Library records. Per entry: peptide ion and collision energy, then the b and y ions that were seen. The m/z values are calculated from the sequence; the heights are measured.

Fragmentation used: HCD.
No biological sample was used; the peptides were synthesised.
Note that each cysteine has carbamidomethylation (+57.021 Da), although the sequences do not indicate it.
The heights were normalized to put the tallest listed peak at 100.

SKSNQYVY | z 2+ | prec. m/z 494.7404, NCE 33
182.081: 100.0 (y1+), 545.268: 55.7 (b5+), 708.331: 41.4 (b6+), 281.150: 17.1 (y2+), 807.400: 14.3 (b7+), 273.138: 12.9 (b5++), 216.134: 8.6 (b2+), 417.209: 7.1 (b4+),
354.669: 4.3 (b6++), 303.166: 2.9 (b3+), 773.346: 1.4 (y6+)

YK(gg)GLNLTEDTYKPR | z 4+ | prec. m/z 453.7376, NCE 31
505.251: 100.0 (y8++), 136.074: 45.0 (imm Y), 454.727: 44.0 (y7++), 272.172: 35.0 (y2+), 779.405: 34.0 (y6+), 390.206: 24.0 (y6++), 561.793: 23.0 (y9++), 563.330: 23.0 (y4+),
664.378: 23.0 (y5+), 400.267: 22.0 (y3+), 690.357: 21.0 (b5+), 332.692: 14.0 (y5++), 576.314: 14.0 (b4+), 908.447: 13.0 (y7+), 1009.495: 10.0 (y8+), 618.815: 8.0 (y10++),
406.208: 7.0 (b2+), 175.119: 6.0 (y1+), 463.230: 6.0 (b3+), 703.867: 5.0 (y12++), 337.170: 3.0 (y8+++), 803.441: 3.0 (b6+), 282.169: 2.0 (y4++), 345.682: 2.0 (b5++),
402.224: 2.0 (b6++), 675.357: 2.0 (y11++), 203.608: 1.0 (b2++), 374.865: 1.0 (y9+++), 550.293: 1.0 (y13+++)

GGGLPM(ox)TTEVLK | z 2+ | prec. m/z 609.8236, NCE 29
467.749: 100.0 (y8++), 934.491: 74.0 (y8+), 285.156: 10.0 (b4+), 172.072: 8.0 (b3+), 690.403: 8.0 (y6+), 147.113: 6.0 (y1+), 837.439: 6.0 (y7+), 260.197: 4.0 (y2+),
1047.575: 4.0 (y9+), 524.291: 3.0 (y9++), 359.265: 2.0 (y3+), 589.356: 2.0 (y5+), 488.308: 1.0 (y4+)

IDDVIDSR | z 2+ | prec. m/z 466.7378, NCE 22
704.357: 100.0 (y6+), 490.262: 79.0 (y4+), 819.384: 71.0 (y7+), 229.118: 58.0 (b2+), 344.145: 41.0 (b3+), 262.151: 29.0 (y2+), 377.178: 27.0 (y3+), 443.214: 23.0 (b4+),
589.330: 23.0 (y5+), 556.298: 4.0 (b5+), 175.119: 3.0 (y1+), 671.325: 3.0 (b6+)

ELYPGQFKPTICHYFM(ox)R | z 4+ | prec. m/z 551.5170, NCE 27
599.957: 100.0 (y14+++), 654.311: 23.0 (y15+++), 567.606: 14.0 (y13+++), 578.948: 12.0 (b14+++), 620.784: 8.0 (y9++), 243.134: 5.0 (b2+), 632.286: 3.0 (y4+), 850.905: 3.0 (y13++),
469.223: 2.0 (y3+), 684.831: 2.0 (y10++), 758.365: 2.0 (y11++), 769.345: 2.0 (y5+), 385.176: 1.0 (y5++), 414.192: 1.0 (y9+++), 465.191: 1.0 (y6++)